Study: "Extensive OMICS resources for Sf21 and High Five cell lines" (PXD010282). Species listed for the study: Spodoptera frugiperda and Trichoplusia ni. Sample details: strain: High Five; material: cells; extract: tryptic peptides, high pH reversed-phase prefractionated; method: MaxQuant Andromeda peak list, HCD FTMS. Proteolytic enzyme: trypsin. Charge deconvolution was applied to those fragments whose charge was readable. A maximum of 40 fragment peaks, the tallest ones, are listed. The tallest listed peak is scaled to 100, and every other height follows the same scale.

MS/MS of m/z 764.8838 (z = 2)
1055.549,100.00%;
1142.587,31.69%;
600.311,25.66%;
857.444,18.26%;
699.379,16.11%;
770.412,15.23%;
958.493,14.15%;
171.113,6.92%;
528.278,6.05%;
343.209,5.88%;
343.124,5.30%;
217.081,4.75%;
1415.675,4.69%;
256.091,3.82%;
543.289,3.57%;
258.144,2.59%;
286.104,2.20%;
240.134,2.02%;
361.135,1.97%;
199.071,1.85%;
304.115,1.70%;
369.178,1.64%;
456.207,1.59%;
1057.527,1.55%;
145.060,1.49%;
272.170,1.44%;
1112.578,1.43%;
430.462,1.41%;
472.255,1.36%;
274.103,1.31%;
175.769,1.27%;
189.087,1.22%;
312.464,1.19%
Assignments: 145.060 = int(GS), 171.113 = b2+, 189.087 = int(TS), 199.071 = int(SE-H2O), 217.081 = int(SE), 240.134 = b3-H2O+, 256.091 = int(GSE-H2O), 258.144 = b3+, 272.170 = y2+, 274.103 = int(GSE), 286.104 = int(SES-H2O), 304.115 = int(SES), 343.209 = y3+, 361.135 = int(GSES), 369.178 = b4-H2O+, 456.207 = b5-H2O+, 472.255 = y4+, 528.278 = y11++, 543.289 = y5+, 600.311 = y6+, 699.379 = y7+, 770.412 = y8+, 857.444 = y9+, 958.493 = y10+, 1055.549 = y11+, 1057.527 = b12+, 1142.587 = y12+, 1415.675 = y15+
Peptide matches:
* IGSESPTSAVGAEAPR 0.99
Modifications: none; Monoisotopic mass: 1527.7529 Da; Error: +0.1 ppm; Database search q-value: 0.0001; Neutral mass: 1527.753 Da; Order not shown by the fragments: P15-R16